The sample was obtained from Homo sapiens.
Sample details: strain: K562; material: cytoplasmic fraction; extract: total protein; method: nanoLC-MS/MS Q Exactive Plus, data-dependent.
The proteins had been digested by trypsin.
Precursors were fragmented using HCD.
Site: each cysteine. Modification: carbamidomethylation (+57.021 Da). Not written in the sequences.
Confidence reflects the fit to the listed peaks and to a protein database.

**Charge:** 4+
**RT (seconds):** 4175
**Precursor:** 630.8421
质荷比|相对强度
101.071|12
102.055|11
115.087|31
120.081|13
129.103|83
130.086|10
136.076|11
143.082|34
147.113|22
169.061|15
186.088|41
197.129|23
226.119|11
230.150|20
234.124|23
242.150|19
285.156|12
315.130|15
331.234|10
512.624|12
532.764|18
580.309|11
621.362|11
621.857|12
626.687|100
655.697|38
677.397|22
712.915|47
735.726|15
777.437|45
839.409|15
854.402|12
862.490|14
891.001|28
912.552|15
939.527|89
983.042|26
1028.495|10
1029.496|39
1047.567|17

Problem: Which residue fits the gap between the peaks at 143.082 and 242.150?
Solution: Peak-to-peak difference 99.068; matches valine (V), residue mass 99.068.

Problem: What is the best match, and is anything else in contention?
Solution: AAVGQESPGGLEAGNAKAPKLQDLAK
Assignment confidence: secure
Runners-up: none in contention

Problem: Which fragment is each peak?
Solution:
101.071 → imm Q
102.055 → imm E
115.087 → a2
129.103 → y1-H2O
130.086 → y1-NH3
143.082 → b2
147.113 → y1
186.088 → internal GQ
242.150 → b3
285.156 → internal VGQ
315.130 → internal GQE
331.234 → y3
626.687 → y19^3+
655.697 → y20^3+
677.397 → y13^2+
712.915 → y14^2+
777.437 → y15^2+
854.402 → b10
862.490 → y17^2+
891.001 → y18^2+
912.552 → y8
939.527 → y19^2+
983.042 → y20^2+
1047.567 → y21^2+

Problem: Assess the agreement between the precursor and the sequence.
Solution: The calculated m/z is 630.8409, so the error is +2.0 ppm.

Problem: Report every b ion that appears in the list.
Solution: b2, b3 and b10.

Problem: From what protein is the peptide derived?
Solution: Sister chromatid cohesion protein PDS5 homolog A (PDS5A, Q29RF7), residues 1299 to 1324.